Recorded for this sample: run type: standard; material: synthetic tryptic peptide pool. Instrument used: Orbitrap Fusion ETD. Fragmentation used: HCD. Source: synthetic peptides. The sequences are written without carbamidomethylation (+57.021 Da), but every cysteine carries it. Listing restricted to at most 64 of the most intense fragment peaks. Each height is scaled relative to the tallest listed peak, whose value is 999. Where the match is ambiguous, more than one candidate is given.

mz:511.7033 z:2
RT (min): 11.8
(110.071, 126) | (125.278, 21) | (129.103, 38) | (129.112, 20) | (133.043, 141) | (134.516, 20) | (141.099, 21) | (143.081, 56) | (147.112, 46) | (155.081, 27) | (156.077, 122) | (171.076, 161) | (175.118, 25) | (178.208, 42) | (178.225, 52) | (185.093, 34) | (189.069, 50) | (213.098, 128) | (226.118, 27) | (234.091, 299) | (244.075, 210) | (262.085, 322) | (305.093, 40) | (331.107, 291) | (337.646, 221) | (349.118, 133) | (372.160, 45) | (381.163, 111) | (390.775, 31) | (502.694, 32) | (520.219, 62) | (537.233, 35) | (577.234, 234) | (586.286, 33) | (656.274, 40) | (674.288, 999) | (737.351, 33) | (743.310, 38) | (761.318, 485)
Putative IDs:
  CTSPGGSYGH - 99%
Chemical formula: C41H59N13O16S; Calculated monoisotopic mass: 1021.3923 Da; Bonds covered: 6 of 9; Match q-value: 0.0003; Precursor neutral mass: 1021.392 Da; Cleavage: one end was not made by the enzyme; Residues whose order the peaks leave open: C1-T2, G6-Y8
Assigned peaks: y1 = 156.08, y2 = 213.10, y5 = 520.22, y6 = 577.23, y7 = 674.29, y7++ = 337.65, y8 = 761.32, y8++ = 381.16, b2 = 262.09, b3 = 349.12, y7-H2O = 656.27, y8-H2O = 743.31, y8-H2O++ = 372.16, b2-H2O = 244.08, b3-H2O = 331.11, a1 = 133.04, a2 = 234.09, parent-H2O++ = 502.69, internal PG = 155.08, internal SP = 185.09, H immonium = 110.07